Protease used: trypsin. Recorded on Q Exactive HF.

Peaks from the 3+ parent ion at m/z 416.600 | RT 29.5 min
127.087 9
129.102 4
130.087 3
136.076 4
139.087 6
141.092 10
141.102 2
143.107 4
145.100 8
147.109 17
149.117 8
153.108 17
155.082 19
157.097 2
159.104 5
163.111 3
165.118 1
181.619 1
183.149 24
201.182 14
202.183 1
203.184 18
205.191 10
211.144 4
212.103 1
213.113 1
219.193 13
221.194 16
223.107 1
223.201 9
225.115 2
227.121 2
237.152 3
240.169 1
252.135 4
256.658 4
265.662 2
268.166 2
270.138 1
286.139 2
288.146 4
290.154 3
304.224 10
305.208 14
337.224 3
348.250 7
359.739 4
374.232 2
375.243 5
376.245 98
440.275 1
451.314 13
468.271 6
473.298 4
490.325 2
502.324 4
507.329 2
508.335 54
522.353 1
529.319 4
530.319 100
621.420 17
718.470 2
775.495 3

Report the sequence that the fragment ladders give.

The precursor at m/z 416.600, charge 3+, has a neutral mass of 1246.778 Da.

y fragments, read from the C-terminus, starting with one water and one proton (19.018):
y1 451.314: +432.296 = K(+304.21)
y2 508.335: +57.021 = G
y3 621.420: +113.085 = L/I
y4 718.470: +97.050 = P
y5 775.495: +57.025 = G
Step from the final y ion to the whole peptide (MH+): 472.29 = a mass that would fit A + P, after taking off the terminal +304.21

b series, N-terminal residue first, counted from a proton (1.007):
b1 376.245: +375.238 = A with the terminal +304.21
b2 473.298: +97.053 = P
b3 530.319: +57.021 = G

Answer: the peptide is (itraq8)-APGPLGK(itraq8), with calculated mass 1246.786 Da. These steps cannot tell L from I.

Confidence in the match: confident, 99%
Matched peaks:
127.087	PG-28 internal
155.082	PG internal
183.149	PL-28 internal
211.144	PL internal
305.208	whole tag
348.250	a1
359.739	y4(2+)
376.245	b1
451.314	y1
473.298	b2
490.325	y2-18
502.324	a3
508.335	y2
530.319	b3
621.420	y3
718.470	y4
775.495	y5